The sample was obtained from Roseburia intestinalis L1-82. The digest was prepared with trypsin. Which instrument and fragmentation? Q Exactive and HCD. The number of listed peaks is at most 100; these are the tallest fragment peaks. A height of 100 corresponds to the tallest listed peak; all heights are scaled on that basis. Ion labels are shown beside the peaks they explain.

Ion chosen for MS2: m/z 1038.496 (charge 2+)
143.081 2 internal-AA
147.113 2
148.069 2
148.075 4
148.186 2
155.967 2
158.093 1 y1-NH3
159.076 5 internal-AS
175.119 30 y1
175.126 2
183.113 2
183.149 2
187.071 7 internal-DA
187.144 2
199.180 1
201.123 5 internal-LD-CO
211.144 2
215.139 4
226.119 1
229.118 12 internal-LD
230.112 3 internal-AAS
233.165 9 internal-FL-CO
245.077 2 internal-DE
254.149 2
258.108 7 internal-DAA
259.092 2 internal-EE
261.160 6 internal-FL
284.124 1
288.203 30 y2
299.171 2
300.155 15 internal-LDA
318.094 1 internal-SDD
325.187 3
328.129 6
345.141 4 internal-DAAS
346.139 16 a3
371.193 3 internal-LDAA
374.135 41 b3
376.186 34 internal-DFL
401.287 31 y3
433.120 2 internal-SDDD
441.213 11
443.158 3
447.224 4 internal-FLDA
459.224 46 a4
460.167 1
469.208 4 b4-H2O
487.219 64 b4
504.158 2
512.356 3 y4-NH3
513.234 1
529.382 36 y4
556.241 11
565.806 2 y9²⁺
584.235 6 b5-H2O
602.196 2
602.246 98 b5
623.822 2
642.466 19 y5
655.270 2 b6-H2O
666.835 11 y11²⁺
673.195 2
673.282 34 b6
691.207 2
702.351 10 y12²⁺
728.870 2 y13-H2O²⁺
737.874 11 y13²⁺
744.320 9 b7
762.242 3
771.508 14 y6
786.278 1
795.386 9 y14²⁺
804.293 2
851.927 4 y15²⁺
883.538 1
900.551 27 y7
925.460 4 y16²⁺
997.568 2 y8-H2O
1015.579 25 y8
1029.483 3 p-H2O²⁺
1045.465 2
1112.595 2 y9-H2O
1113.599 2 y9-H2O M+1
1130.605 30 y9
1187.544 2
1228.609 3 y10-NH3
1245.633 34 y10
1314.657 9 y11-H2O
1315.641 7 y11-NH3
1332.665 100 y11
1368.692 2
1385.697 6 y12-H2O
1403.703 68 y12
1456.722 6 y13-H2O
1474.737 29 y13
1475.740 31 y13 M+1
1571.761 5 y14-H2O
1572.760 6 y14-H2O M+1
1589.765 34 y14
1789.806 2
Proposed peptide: (pyro)-QDFLDAASDDDEEIKIIR - 0.99
Matched intensity: 92%
Protein match: Ribosome hibernation promoting factor (raiA, C7G8P2)
Protein positions: 105-122
Taxon: Roseburia intestinalis